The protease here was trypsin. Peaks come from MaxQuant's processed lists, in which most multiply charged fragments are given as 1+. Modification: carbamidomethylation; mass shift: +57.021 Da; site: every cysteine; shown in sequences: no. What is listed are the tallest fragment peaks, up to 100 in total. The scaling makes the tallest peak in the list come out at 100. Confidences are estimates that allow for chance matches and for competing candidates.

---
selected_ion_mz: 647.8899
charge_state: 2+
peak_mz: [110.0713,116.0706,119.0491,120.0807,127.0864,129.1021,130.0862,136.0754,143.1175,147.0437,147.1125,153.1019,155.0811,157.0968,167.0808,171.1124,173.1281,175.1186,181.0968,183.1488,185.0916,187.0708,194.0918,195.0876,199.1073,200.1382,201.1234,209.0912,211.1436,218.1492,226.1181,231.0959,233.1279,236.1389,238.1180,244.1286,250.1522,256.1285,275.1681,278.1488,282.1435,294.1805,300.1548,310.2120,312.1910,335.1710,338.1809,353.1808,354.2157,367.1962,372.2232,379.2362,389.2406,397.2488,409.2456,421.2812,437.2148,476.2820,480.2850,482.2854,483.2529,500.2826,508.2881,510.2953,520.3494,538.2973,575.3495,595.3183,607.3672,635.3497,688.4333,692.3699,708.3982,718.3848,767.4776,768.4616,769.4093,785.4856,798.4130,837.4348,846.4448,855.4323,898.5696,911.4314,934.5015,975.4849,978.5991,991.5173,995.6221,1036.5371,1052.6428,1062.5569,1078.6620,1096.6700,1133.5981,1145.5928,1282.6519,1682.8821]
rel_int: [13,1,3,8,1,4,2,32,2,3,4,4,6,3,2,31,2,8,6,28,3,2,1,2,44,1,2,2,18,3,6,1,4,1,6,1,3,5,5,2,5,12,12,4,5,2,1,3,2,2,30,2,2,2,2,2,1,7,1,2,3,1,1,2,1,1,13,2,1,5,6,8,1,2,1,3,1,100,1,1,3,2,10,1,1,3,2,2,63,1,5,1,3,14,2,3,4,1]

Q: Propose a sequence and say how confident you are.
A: TPTPLPIVSITR
Match confidence: very high, 99%

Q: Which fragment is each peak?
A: y7 = 785.4856; y9 = 995.6221; b2 = 199.1073; a2 = 171.1124; y3-NH3 = 372.2232; internal-PL-CO = 183.1488; internal-PL = 211.1436; y10 = 1096.6700; y5 = 575.3495; b3 = 300.1548; internal-TPL-H2O = 294.1805; y8 = 898.5696; y1 = 175.1186; y4 = 476.2820; b2-H2O = 181.0968; y6 = 688.4333; internal-TPL = 312.1910; b3-H2O = 282.1435; internal-PIV = 310.2120; y10-H2O = 1078.6620; y7-NH3 = 768.4616; b5 = 510.2953; internal-SI-CO = 173.1281; internal-SI = 201.1234; internal-PTPL = 409.2456; y9-NH3 = 978.5991; internal-PLPI = 421.2812; internal-PLPIV = 520.3494; y7-H2O = 767.4776

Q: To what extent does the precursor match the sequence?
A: Compared with the calculated m/z (647.8901), the error amounts to -0.3 ppm.

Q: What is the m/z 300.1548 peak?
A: At m/z 300.1548: b3, corresponding to the first 3 residues (TPT), charge 1+.

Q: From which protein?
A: 6-pyruvoyl tetrahydrobiopterin synthase (LOC118277296, A0A2H1WJT7, Spodoptera frugiperda), residues 2 to 13.